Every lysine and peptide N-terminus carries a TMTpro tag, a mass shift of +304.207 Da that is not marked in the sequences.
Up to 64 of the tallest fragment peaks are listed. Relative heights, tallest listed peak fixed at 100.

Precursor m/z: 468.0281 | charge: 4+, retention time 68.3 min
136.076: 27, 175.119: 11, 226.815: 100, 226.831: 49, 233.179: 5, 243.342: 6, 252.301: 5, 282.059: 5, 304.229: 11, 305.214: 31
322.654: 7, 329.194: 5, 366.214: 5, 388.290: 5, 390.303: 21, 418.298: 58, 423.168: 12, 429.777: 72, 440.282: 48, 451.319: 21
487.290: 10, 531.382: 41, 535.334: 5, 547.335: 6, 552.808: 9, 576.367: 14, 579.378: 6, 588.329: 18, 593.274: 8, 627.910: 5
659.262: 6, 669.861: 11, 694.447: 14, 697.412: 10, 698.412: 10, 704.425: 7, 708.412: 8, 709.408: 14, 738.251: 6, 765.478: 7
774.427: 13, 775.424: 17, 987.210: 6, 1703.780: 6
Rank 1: IIYAMDPKPGR
Assignment confidence: 99%
Alternative assignments: none
Elemental formula: C73[13C]14H143N17[15N]4O21S; Monoisotopic mass: 1868.0839 Da; Precursor mass error: -0.3 ppm; Share of listed intensity explained: 44%; Source protein: RNA polymerase sigma-54 factor (rpoN, Q6MPK9); Protein's organism: Bdellovibrio bacteriovorus; Measured neutral mass: 1868.083 Da
Annotation: y1 (175.119); y3 (329.194); y5++ (429.777); y6++ (487.290); y7++ (552.808); y8++ (588.329); y9++ (669.861); b1 (418.298); b2 (531.382); b3 (694.447); b4 (765.478); a1 (390.303); Y immonium (136.076); cleaved tag (305.214)

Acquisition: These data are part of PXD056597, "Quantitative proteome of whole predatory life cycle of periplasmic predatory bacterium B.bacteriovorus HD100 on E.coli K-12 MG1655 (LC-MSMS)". Source species: Bdellovibrio bacteriovorus HD100. The sample: strain: HD100 and K-12 MG1655; material: cell pellet; genotype: wild type; medium: Ca/HEPES buffer. Digestion protease: trypsin. Which instrument? Orbitrap Fusion Lumos.